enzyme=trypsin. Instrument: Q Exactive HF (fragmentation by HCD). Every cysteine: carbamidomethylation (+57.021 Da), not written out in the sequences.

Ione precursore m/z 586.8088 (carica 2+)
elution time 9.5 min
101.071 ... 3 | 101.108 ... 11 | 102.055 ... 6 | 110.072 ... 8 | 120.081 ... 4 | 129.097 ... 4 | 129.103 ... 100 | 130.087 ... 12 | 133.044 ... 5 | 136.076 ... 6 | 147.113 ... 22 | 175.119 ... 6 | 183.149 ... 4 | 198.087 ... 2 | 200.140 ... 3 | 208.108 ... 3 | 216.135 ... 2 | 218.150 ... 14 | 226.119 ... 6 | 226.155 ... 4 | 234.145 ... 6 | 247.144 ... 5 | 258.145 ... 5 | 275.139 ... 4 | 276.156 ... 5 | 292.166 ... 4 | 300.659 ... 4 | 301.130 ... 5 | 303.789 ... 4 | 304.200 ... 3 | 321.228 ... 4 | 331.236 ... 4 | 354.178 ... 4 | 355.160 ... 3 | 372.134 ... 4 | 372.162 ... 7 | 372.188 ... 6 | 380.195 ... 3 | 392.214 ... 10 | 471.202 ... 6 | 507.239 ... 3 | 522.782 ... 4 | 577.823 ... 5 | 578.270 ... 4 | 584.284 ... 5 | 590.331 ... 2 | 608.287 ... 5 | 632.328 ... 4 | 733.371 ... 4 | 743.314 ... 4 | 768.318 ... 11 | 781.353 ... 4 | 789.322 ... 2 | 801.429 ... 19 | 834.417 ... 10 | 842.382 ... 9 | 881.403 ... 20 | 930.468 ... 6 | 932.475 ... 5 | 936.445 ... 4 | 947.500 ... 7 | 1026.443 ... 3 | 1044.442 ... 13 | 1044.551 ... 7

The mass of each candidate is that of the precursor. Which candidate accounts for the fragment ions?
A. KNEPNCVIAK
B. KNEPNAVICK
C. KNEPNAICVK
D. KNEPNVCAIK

A. Ion matches (b and y): 10 for A, 5 for B, 5 for C and 7 for D.

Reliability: high, 99%
Marked peaks: 129.103 y1-H2O, 147.113 y1, 801.429 y7, 218.150 y2, 130.087 y1-NH3, 101.108 a1, 842.382 b7, 372.162 b6(2+), 930.468 y8, 471.202 int. PNCV, 226.119 b2-NH3, 102.055 E immonium, 372.188 b3, 133.044 C(cam) immonium, 584.284 int. PNCVI, 354.178 b3-H2O, 743.314 b6, 331.236 y3, 372.134 int. PNC, 200.140 y2-H2O, 355.160 b3-NH3, 590.331 y5